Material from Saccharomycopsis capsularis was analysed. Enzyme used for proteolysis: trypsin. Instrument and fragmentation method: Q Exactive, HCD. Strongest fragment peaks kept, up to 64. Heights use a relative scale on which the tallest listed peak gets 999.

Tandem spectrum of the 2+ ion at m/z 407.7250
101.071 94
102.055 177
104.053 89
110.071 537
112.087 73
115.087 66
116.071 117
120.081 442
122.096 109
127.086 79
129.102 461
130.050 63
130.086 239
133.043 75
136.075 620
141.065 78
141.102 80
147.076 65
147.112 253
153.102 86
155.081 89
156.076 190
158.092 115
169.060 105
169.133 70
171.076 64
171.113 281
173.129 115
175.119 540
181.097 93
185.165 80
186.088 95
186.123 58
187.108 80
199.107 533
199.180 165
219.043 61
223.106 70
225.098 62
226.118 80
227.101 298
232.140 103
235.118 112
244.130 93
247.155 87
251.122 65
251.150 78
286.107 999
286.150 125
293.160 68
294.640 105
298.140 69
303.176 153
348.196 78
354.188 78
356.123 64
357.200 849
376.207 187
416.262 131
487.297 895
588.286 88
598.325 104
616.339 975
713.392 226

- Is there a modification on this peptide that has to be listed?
  The answer is no.

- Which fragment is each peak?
  immonium Q 101.07, immonium E 102.06, immonium R-NH3 112.09, y1-NH3 158.09, a2 171.11, y1 175.12, b2-H2O 181.10, b2 199.11, y2-NH3 286.15, internal PEA 298.14, y2 303.18, y6-H2O++ 348.20, y6++ 357.20, y3 416.26, y4 487.30, y5-H2O 598.33, y5 616.34, y6 713.39

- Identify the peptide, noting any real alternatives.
  TPEALQR
Assignment confidence: 0.99

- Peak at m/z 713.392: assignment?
  The ion y6 accounts for m/z 713.392: the last 6 residues (PEALQR), charge 1+.

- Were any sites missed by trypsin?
  No site was missed.